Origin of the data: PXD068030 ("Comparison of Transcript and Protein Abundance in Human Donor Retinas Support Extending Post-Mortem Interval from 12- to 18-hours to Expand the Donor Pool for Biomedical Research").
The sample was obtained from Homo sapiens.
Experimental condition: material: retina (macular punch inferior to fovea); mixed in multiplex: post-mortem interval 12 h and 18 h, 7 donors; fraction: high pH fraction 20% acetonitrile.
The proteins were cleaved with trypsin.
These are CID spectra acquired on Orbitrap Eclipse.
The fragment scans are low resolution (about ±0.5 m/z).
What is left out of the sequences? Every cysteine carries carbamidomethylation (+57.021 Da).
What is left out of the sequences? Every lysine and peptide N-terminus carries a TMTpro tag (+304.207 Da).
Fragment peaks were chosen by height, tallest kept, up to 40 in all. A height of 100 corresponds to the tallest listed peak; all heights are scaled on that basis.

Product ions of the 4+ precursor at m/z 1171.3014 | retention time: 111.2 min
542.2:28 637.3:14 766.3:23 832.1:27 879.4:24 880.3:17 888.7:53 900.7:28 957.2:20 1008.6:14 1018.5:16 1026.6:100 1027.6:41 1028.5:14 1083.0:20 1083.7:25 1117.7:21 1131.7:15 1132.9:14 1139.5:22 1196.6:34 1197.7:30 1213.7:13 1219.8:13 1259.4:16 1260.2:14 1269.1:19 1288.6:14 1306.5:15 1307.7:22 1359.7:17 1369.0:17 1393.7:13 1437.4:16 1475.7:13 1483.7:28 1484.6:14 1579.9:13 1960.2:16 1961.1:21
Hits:
  QLETNQLDM(+15.99)DATLEELSVQQETEDQNYGIFLEMMEAR (fairly confident)
Mass error: +1.8 ppm; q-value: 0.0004; Protein: Rab-like protein 6 (RABL6, Q3YEC7); Location: 242-278; Precursor neutral mass: 4681.176 Da; Order not shown by the fragments: Q1-Q6, D8-M9, D10-A11, T12-E21, T22-E23, D24-N26, M33-R37
Peak assignments: 637.3 y(5) | 766.3 y(6) | 879.4 y(7) | 1026.6 y(8) | 1139.5 y(9) | 1196.6 y(10) | 1359.7 y(11) | 1018.5 b(6) | 1131.7 b(7) | 1393.7 b(9) | 1579.9 b(11) | 1369.0 b(21)²⁺ | 1483.7 b(23)²⁺ | 1008.6 y(8)-H2O | 880.3 y(7) isotope | 1027.6 y(8) isotope | 1197.7 y(10) isotope